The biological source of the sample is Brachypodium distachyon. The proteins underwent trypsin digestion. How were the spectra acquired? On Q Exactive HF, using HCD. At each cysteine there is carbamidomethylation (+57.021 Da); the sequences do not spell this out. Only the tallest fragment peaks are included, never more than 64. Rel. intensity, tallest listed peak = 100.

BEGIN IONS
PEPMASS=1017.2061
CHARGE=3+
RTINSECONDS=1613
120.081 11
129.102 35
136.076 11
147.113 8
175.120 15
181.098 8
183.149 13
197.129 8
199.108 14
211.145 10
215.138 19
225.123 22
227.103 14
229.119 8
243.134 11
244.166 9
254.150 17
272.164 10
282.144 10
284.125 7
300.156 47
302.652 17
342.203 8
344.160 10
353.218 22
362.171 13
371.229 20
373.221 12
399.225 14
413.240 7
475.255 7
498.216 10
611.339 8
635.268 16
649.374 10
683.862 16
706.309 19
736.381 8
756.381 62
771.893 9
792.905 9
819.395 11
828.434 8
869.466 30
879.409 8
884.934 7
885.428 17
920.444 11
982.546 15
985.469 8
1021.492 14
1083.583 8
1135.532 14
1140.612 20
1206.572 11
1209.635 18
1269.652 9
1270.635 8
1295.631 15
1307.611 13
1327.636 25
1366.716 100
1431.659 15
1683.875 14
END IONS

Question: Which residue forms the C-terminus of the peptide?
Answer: The residue is arginine (R).

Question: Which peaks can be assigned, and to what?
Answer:
y1 175.120
y6 756.381
y7 869.466
y8 982.546
y9 1083.583
y10 1140.612
y11 1269.652
y12 1366.716
y12(2+) 683.862
b2 229.119
b3 342.203
b4 413.240
b6 649.374
b11 1209.635
b15 1683.875
internal PEG 284.125
internal PTY-18 344.160
internal PTY 362.171
internal PTYL 475.255
internal PEGTIL 611.339
imm Y 136.076

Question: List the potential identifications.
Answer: IDIAVHSMKDVPTYLPEGTILPCNLPR
ID confidence: 99%
Probable co-eluting peptide: ELGVPIVM[Oxidation]HDYLTGGFTANTTLAHYCR (3+, m/z 1018.16): b2 243.134, b3 300.156, b4 399.225, y3 498.216, y4 635.268, y5 706.309, y6 819.395, y7 920.444, y8 1021.492, y9 1135.532, y10 1206.572, y11 1307.611